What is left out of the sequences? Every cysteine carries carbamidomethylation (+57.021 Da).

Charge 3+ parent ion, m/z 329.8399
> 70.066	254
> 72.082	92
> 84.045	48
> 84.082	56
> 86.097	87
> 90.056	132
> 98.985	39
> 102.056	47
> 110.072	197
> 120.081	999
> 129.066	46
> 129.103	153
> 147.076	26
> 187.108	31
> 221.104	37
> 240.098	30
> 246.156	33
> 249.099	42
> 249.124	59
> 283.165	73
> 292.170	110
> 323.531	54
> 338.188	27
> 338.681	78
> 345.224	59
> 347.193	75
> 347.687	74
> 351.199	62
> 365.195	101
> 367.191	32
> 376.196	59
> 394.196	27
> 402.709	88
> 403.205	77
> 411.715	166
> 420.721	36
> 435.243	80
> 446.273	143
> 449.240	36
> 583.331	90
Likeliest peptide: FEQHTVRA (confidence 99%)
Mods: none
Theoretical neutral mass: 986.4934 Da
Error: +4.5 ppm
Bond coverage: 6 of 7
From protein: Mitofusin-2 (MFN2, O95140)
Species: Homo sapiens
Observed mass: 986.498 Da
Order not fixed by the main ion series: E2-Q3
Fragment annotation: Imm-V (72.082), Imm-E-H2O (84.045), y1 (90.056), Imm-E (102.056), Imm-H (110.072), Imm-F (120.081), y2 (246.156), a2 (249.124), y5-H2O 2+ (283.165), y5 2+ (292.170), y3 (345.224), y6-H2O 2+ (347.193), y6-NH3 2+ (347.687), y7-H2O 2+ (411.715), y7 2+ (420.721), y4 (446.273), y5 (583.331)

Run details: Sample source (organism): Homo sapiens. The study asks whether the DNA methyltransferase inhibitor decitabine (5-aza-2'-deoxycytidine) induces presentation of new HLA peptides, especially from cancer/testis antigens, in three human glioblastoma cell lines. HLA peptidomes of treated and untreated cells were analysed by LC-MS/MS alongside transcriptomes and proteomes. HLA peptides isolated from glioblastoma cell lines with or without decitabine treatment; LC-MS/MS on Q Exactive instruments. Conditions of this sample: material: glioblastoma cell line cells. Peptide fragmentation: HCD.